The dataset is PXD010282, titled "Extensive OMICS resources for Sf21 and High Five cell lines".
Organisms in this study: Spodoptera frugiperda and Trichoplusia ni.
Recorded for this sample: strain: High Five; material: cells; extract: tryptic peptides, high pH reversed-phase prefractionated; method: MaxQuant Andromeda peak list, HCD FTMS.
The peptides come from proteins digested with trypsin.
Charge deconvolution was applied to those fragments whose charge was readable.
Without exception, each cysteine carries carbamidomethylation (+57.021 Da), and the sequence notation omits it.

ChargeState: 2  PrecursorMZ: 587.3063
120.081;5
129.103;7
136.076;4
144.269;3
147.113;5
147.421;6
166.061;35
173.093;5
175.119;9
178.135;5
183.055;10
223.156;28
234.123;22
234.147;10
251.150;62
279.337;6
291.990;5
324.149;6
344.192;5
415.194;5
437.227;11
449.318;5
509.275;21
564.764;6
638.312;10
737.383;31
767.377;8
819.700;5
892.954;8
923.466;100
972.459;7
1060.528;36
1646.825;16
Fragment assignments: imm F = 120.081; y1-18 = 129.103; y1 = 147.113; a2 = 223.156; y2 = 234.147; b2 = 251.150; internal HW = 324.149; y3-18 = 344.192; b3 = 437.227; y4 = 509.275; y5 = 638.312; y6 = 737.383; y7 = 923.466; y8 = 1060.528
Peptide: LHWVEFQSK
Certainty: 0.99
Alternative assignments: n/a
Molecular formula: C56H80N14O14
Precursor mass error: +0.2 ppm
Stretches of unproven order: F6-Q7